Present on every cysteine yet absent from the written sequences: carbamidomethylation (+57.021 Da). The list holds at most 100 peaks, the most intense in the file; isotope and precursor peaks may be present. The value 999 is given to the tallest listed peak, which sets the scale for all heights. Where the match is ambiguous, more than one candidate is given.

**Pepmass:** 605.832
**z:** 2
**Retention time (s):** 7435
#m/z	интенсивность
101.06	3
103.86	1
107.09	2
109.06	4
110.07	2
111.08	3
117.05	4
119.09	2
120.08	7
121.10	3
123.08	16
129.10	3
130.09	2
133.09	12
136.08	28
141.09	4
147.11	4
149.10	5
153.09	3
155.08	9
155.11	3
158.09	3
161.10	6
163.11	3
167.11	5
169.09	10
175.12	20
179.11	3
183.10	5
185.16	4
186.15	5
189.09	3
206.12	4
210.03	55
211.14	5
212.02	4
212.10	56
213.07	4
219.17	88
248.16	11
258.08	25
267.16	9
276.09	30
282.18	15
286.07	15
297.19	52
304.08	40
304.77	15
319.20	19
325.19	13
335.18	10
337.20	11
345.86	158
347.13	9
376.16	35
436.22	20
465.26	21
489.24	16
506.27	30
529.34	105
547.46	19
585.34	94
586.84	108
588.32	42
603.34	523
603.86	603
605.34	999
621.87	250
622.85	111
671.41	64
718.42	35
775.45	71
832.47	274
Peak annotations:
m/z 147.11: y(1) +K
m/z 248.16: y(2) +T
m/z 319.20: y(3) +A
m/z 775.45: y(8)
m/z 832.47: y(9) +G
m/z 436.22: b(5)
m/z 129.10: y(1)-H2O
m/z 130.09: y(1)-NH3
m/z 489.24: b(6)-H2O
Call: (-17.03)-QVPAGARATGATK
Estimated confidence: 90%
Competing matches: none
Chemical formula: C51H87N17O17 | Calculated monoisotopic mass: 1209.6466 Da | Matched intensity: 10% | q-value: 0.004 | Protein match: Uncharacterized protein (CHLRE_05g236501v5, A0A2K3DSU2)

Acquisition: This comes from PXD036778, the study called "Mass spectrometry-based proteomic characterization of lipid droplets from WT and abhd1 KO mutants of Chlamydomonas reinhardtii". Origin (species): Chlamydomonas reinhardtii. Lipid droplets were isolated from nitrogen-starved Chlamydomonas reinhardtii wild type and two abhd1 insertional knockout mutants. Label-free proteomics compares the LD protein composition between the mutants and wild type, with three replicates each. Conditions of this sample: material: isolated lipid droplets; treatment: nitrogen starvation; genotype: abhd1-1 knockout. Proteolysis: trypsin. Analysis was carried out on Q Exactive HF.